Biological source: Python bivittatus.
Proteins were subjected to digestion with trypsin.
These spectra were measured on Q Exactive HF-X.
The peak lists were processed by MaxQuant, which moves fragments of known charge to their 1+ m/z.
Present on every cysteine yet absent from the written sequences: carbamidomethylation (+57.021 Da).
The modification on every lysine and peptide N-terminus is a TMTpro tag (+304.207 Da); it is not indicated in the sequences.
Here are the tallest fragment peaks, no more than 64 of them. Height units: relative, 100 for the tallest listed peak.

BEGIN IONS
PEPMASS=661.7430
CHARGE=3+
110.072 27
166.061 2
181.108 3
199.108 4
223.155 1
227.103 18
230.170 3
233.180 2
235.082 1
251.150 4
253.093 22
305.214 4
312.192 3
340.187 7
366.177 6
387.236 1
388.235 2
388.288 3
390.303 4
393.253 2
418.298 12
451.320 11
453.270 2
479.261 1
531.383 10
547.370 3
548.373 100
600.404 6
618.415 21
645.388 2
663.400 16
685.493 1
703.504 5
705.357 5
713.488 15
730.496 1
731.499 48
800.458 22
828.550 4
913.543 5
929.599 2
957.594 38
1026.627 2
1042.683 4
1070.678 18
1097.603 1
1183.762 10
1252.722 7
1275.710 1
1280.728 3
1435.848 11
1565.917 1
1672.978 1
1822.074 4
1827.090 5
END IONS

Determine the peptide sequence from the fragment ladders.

In neutral form, the 3+ precursor at m/z 661.7430 has a mass of 1982.207 Da.

With water plus a proton (19.018) as the starting point, the y ladder from the C-terminus reads:
y1 451.320: +432.302 = K(+304.21)
y2 548.373: +97.053 = P
y3 663.400: +115.027 = D
y4 800.458: +137.058 = H
y5 913.543: +113.085 = L/I
y6 1026.627: +113.084 = L/I
y8 1252.722: +226.095 = a gap, perhaps E + P
y? 1565.917: +313.195 = residues not identified by this step
Subtract the last y ion from the whole peptide (MH+): 417.30 = L/I with the terminal +304.21

Starting from a proton (1.007), the b series reads from the N-terminus:
b1 418.298: +417.291 = L/I with the terminal +304.21
b2 531.383: +113.085 = L/I
b3 618.415: +87.032 = S
b4 731.499: +113.084 = L/I
b5 828.550: +97.051 = P
b6 957.594: +129.044 = E
b7 1070.678: +113.084 = L/I
b8 1183.762: +113.084 = L/I
b10 1435.848: +252.086 = a gap, perhaps D + H
Taking water and the last b ion from MH+ leaves 529.36 = a gap, perhaps K(+304.21) + P

The spectrum is assigned to ILSLPEIIHDPK, calculated mass 1982.206 Da. Telling L from I takes more than these masses.

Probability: 0.99
Matched peaks:
mz,ion
451.320,y1
548.373,y2
663.400,y3
800.458,y4
913.543,y5
1026.627,y6
1252.722,y8
1565.917,y11
418.298,b1
531.383,b2
618.415,b3
731.499,b4
828.550,b5
957.594,b6
1070.678,b7
1183.762,b8
1435.848,b10
645.388,y3-H2O
600.404,b3-H2O
713.488,b4-H2O
390.303,a1
703.504,a4
929.599,a6
1042.683,a7
199.108,int. PE-CO
223.155,int. IH-CO
227.103,int. PE
251.150,int. IH
253.093,int. HD
340.187,int. LPE
366.177,int. IHD
453.270,int. LPEI
479.261,int. IIHD
705.357,int. PEIIHD
110.072,imm. H
305.214,intact tag